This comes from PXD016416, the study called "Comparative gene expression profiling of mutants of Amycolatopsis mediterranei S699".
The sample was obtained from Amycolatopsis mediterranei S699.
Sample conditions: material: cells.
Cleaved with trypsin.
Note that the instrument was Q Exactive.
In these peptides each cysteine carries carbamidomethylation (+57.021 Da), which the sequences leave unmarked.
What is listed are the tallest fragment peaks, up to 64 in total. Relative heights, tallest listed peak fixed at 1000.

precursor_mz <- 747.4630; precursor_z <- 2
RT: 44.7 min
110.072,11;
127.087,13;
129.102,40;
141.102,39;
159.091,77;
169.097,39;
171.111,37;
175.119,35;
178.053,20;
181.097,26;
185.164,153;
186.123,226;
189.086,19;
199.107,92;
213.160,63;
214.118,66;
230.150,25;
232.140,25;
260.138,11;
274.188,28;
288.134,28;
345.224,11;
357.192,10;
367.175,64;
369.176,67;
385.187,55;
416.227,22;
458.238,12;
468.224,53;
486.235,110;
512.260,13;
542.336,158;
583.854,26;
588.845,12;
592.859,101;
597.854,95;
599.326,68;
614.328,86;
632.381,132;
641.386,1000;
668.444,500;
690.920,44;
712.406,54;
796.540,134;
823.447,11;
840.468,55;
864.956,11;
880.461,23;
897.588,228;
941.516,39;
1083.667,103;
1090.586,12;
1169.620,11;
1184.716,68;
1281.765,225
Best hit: LVPTWTKPIIIGR
Probability: 0.99
Other possibilities: -
PTMs: none | Precursor error: -1.0 ppm | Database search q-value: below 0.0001 | Observed mass: 1492.911 Da | Order not shown by the fragments: P8-I10
Peak identities:
Imm-W 159.091
internal IG 171.111
y1 175.119
internal PT-H2O 181.097
a2 185.164
internal PT 199.107
b2 213.160
internal TK 230.150
y2 232.140
internal TW-CO 260.138
internal TW 288.134
y3 345.224
internal PTW-H2O 367.175
internal PTW 385.187
internal WTK 416.227
internal PTWT 486.235
y9++ 542.336
y10-H2O++ 583.854
y10++ 592.859
internal PTWTK 614.328
y11-H2O++ 632.381
y11++ 641.386
y6 668.444
y12++ 690.920
y7 796.540
y8 897.588
y9 1083.667
y10 1184.716
y11 1281.765